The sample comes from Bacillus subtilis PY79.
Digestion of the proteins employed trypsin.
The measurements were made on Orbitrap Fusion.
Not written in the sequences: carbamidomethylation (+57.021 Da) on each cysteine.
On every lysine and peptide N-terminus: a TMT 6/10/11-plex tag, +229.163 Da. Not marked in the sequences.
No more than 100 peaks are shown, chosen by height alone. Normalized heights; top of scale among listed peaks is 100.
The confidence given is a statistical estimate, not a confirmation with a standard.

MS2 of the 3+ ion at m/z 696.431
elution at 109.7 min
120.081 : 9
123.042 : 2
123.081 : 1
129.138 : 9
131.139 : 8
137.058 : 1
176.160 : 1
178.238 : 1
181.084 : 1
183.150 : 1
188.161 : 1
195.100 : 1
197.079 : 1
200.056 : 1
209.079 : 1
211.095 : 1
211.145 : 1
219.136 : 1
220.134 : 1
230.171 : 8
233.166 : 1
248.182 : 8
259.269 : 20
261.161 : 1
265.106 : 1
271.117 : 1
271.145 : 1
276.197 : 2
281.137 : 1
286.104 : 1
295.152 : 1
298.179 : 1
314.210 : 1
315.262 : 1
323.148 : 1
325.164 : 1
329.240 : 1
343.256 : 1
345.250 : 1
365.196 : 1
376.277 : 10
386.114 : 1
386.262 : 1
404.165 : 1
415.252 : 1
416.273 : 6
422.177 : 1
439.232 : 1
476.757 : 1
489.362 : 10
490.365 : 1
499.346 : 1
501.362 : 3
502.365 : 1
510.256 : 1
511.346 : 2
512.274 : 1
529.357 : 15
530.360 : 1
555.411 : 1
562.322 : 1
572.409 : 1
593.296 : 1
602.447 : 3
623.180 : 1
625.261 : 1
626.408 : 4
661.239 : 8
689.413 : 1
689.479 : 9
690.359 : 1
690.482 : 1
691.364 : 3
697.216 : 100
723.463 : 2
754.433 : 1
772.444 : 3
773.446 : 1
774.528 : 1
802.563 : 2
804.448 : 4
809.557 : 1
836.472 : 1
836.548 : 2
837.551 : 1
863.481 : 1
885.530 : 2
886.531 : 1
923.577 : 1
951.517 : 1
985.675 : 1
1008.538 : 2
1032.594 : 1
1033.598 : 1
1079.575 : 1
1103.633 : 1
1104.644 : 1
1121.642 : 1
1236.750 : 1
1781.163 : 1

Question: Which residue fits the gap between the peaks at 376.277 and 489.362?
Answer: The gap equals 113.085 and corresponds to leucine or isoleucine (L/I), which has a residue mass of 113.084.

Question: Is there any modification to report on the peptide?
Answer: No, nothing to report.

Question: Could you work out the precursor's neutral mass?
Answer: Using (m/z − 1.00728) × 3, the mass is 2086.271 Da.

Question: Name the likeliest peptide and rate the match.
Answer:
1. VSIPPLSNTFISLIK, probability 0.99

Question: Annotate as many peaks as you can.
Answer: imm F at 120.081; tag reporter at 129.138; tag reporter at 131.139; int IP-CO at 183.150; int IP at 211.145; tag ion at 230.171; int FI-CO at 233.166; int FI at 261.161; int SIP at 298.179; int ISL at 314.210; b1 at 329.240; y1 at 376.277; b2 at 416.273; y2 at 489.362; y2 M+1 at 490.365; a3 at 501.362; a3 M+1 at 502.365; b3-H2O at 511.346; b3 at 529.357; b3 M+1 at 530.360; y3 at 602.447; b4 at 626.408; y4 at 689.479; y4 M+1 at 690.482; b5 at 723.463; y5 at 802.563; b6 at 836.548; b6 M+1 at 837.551; b7 at 923.577; b9-NH3 at 1121.642
Probable co-eluting peptide: IAQTELFAPIATIIK, charge 3, m/z 696.43; its peaks: b5 at 772.444; y5 at 774.528; b6 at 885.530; b7 at 1032.594; b8 at 1103.633